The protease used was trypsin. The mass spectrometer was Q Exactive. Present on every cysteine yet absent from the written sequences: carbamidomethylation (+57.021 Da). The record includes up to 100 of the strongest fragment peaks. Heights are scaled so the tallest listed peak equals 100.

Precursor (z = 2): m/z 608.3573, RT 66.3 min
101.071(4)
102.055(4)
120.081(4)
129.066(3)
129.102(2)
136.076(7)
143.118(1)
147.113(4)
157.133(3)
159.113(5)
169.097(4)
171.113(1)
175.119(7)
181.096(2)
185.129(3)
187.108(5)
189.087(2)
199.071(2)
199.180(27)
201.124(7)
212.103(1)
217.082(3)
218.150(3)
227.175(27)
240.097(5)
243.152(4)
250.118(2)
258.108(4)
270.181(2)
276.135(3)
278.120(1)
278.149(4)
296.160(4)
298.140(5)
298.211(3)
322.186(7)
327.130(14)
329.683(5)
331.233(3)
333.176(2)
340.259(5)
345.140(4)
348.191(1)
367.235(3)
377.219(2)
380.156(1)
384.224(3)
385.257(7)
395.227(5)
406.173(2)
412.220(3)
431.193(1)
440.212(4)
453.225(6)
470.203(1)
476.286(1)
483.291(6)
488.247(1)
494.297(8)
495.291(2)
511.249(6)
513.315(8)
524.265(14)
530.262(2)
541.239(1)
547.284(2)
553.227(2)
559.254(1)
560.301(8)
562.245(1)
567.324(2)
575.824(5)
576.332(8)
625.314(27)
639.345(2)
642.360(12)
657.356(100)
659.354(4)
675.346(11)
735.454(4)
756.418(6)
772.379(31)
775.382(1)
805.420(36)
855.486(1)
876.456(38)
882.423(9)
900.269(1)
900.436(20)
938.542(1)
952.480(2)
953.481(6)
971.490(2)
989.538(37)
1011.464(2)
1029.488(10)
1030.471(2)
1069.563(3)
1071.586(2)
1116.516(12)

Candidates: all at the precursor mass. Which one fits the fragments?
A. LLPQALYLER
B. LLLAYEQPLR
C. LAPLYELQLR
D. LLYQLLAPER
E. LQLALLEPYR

Choice B (LLLAYEQPLR).

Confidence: firm, 99%
Ion assignments: 101.07 -> Imm-Q | 102.06 -> Imm-E | 136.08 -> Imm-Y | 175.12 -> y1 | 199.18 -> a2 | 227.18 -> b2 | 298.21 -> internal LLA | 340.26 -> b3 | 348.19 -> internal LAY | 385.26 -> y3 | 513.32 -> y4 | 642.36 -> y5 | 805.42 -> y6 | 876.46 -> y7 | 989.54 -> y8
Likely interfering peptide: VSEQFTAMFR (2+), giving 187.11 -> b2 | 322.19 -> y2 | 453.23 -> y3 | 524.27 -> y4 | 625.31 -> y5 | 772.38 -> y6 | 900.44 -> y7 | 1029.49 -> y8 | 1116.52 -> y9